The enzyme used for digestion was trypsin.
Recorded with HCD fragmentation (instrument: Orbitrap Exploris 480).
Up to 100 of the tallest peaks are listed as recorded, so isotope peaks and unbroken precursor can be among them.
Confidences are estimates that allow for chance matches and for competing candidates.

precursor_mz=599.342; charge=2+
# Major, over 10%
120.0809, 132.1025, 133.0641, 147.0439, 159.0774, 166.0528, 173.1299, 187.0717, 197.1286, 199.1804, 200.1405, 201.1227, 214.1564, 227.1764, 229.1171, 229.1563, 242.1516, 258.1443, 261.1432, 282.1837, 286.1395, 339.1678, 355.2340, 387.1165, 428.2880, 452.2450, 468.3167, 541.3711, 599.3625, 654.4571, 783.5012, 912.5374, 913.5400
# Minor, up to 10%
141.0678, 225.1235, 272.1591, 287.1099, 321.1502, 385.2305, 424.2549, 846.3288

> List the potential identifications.
DAVEEILPALK (confidence 99%)

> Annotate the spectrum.
a2+ (159.0774) | b2+ (187.0717) | a3+ (258.1443) | internal LPA (282.1837) | b3+ (286.1395) | y4+ (428.2880) | y5+ (541.3711) | y6+ (654.4571) | y7+ (783.5012) | y8+ (912.5374) | y8+ isotope (913.5400)

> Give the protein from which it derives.
long-chain-fatty-acid--CoA ligase (zgc:101540, Q5PRD9), residues 163 to 173.